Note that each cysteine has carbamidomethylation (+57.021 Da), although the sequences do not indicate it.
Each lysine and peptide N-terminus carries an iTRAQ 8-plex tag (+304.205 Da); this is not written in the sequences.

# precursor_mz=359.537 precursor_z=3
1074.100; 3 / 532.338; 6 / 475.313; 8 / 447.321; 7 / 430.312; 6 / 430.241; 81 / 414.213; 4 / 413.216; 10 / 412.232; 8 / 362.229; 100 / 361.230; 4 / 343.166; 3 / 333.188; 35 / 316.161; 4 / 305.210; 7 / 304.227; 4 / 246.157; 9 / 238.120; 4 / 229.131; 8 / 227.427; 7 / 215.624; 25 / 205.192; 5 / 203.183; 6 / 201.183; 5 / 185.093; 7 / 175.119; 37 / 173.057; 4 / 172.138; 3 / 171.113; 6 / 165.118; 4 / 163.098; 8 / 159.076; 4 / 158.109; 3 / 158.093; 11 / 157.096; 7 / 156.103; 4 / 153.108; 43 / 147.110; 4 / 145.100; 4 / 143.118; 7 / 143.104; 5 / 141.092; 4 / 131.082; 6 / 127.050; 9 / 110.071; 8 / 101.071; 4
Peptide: GLGDPSAR
Est. probability: 0.99
Calculated monoisotopic mass: 1075.5929 Da
Intensity explained: 72%
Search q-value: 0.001
Peak labels:
1074.100; 3 = ? / 532.338; 6 = b3 / 475.313; 8 = b2 / 447.321; 7 = a2 / 430.312; 6 = ? / 430.241; 81 = y4 / 414.213; 4 = ? / 413.216; 10 = y4-17 / 412.232; 8 = y4-18 / 362.229; 100 = b1 / 361.230; 4 = ? / 343.166; 3 = ? / 333.188; 35 = y3 / 316.161; 4 = y3-17 / 305.210; 7 = cleaved tag / 304.227; 4 = ? / 246.157; 9 = y2 / 238.120; 4 = ? / 229.131; 8 = y2-17 / 227.427; 7 = ? / 215.624; 25 = y4(2+) / 205.192; 5 = ? / 203.183; 6 = ? / 201.183; 5 = ? / 185.093; 7 = int. PS / 175.119; 37 = y1 / 173.057; 4 = int. GD / 172.138; 3 = ? / 171.113; 6 = int. LG / 165.118; 4 = ? / 163.098; 8 = ? / 159.076; 4 = int. SA / 158.109; 3 = ? / 158.093; 11 = y1-17 / 157.096; 7 = int. PS-28 / 156.103; 4 = ? / 153.108; 43 = ? / 147.110; 4 = ? / 145.100; 4 = ? / 143.118; 7 = int. LG-28 / 143.104; 5 = ? / 141.092; 4 = ? / 131.082; 6 = int. SA-28 / 127.050; 9 = ? / 110.071; 8 = ? / 101.071; 4 = ?

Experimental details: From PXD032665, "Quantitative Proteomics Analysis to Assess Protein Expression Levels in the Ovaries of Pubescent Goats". The sample was prepared from Capra hircus. Sample conditions: strain: Anhui white goat; material: ovary; itraq mix: prepubertal and pubertal ovaries. The proteins underwent trypsin digestion. The instrument was Q Exactive HF.